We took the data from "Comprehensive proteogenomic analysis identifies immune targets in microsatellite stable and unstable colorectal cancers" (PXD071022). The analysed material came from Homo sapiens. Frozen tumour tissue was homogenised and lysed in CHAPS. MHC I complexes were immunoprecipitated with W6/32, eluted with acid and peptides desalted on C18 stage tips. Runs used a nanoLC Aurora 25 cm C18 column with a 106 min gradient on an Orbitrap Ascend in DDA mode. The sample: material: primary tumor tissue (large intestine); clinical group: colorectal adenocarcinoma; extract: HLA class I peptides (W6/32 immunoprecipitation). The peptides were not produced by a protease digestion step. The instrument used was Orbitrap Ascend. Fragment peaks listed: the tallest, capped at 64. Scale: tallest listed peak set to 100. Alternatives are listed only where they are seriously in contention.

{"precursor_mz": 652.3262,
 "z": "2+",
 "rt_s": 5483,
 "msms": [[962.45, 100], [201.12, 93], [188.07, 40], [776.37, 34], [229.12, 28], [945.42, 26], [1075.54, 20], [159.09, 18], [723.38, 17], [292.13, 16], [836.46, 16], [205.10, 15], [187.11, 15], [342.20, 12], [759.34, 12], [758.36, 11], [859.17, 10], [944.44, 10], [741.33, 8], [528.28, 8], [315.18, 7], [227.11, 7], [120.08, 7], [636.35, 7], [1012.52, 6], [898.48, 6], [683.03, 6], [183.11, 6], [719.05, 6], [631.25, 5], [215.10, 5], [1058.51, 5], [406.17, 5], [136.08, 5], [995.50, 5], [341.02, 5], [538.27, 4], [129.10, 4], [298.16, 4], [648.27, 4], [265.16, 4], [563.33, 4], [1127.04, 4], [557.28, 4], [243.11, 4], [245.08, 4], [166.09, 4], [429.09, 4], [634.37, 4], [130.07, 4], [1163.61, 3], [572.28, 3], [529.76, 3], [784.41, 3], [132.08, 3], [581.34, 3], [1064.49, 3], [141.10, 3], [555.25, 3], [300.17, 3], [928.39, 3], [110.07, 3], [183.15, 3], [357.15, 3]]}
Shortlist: {"DLIWKNQNSW": 0.99}
Mods: none
Monoisotopic mass: 1302.6357 Da
Error: +1.7 ppm
Intensity explained: 67%
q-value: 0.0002
From protein: Lamin-B1 (LMNB1, P20700)
Location: 512-521
Measured neutral mass: 1302.638 Da
Residues the ladder does not order: D1-L2, N6-Q7
Explained peaks: imm. W (159.09) | a2 (201.12) | y1 (205.10) | b2 (229.12) | internal NQ (243.11) | y2 (292.13) | internal IW (300.17) | internal WK (315.18) | b3 (342.20) | internal NQN (357.15) | y3 (406.17) | b4 (528.28) | y8-NH3^2 (529.76) | y8^2 (538.27) | internal WKNQ (557.28) | y5-NH3 (631.25) | y5 (648.27) | y6-H2O (758.36) | y6-NH3 (759.34) | y6 (776.37) | b7 (898.48) | y7-H2O (944.44) | y7-NH3 (945.42) | y7 (962.45) | b8-NH3 (995.50) | b8 (1012.52) | y8-NH3 (1058.51) | y8 (1075.54)